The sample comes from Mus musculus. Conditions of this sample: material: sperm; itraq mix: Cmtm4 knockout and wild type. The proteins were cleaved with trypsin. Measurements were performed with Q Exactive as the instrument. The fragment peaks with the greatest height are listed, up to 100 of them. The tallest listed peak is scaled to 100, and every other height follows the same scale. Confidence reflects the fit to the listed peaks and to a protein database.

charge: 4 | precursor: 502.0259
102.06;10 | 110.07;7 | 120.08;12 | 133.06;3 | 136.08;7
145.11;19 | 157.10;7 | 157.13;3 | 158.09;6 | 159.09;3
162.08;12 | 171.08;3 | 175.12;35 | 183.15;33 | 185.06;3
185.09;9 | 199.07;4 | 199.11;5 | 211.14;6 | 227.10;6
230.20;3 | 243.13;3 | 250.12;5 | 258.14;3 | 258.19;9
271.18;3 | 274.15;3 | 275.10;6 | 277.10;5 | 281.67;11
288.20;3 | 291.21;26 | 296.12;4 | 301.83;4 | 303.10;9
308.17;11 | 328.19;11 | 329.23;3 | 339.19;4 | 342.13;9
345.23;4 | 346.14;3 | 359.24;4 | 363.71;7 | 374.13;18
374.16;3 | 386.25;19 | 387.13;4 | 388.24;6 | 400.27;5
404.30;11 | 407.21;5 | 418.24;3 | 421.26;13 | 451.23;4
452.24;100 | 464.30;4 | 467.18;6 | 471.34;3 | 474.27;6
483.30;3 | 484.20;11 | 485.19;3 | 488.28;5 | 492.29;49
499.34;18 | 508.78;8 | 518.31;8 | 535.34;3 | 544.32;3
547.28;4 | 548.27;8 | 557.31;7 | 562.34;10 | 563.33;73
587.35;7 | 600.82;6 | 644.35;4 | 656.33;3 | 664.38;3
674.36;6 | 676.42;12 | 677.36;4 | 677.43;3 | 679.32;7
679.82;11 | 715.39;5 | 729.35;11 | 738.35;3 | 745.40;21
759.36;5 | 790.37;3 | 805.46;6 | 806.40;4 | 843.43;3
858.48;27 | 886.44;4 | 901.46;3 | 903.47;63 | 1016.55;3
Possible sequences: {"[+144.1021]-YLAALESPIPEDK[+144.1021]DR": "secure"}
PTMs: an iTRAQ 4-plex tag on the N-terminus and an iTRAQ 4-plex tag on K13 | Monoisotopic mass: 2004.0771 Da | Matched intensity: 59% | Bond coverage: 13 of 14 | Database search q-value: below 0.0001 | Protein's organism: Mus musculus | Order taken from the database: P10-E11
Peak labels: immonium E = 102.06, immonium Y = 136.08, tag ion = 145.11, internal SP-CO = 157.10, y1-NH3 = 158.09, y1 = 175.12, internal PI-CO = 183.15, internal SP = 185.09, internal PE-CO = 199.11, internal PI = 211.14, internal PE = 227.10, internal LE = 243.13, y3++ = 281.67, y6+++ = 301.83, b1 = 308.17, y4++ = 339.19, internal PED = 342.13, b2 = 421.26, y6++ = 452.24, a3 = 464.30, b3 = 492.29, y7++ = 508.78, a4 = 535.34, y8++ = 557.31, y3 = 562.34, b4 = 563.33, y9++ = 600.82, y10-H2O++ = 656.33, b5 = 676.42, internal PEDK[+144.1021]D = 729.35, b6 = 805.46, b13++ = 858.48, y6-NH3 = 886.44, y6 = 903.47, y7 = 1016.55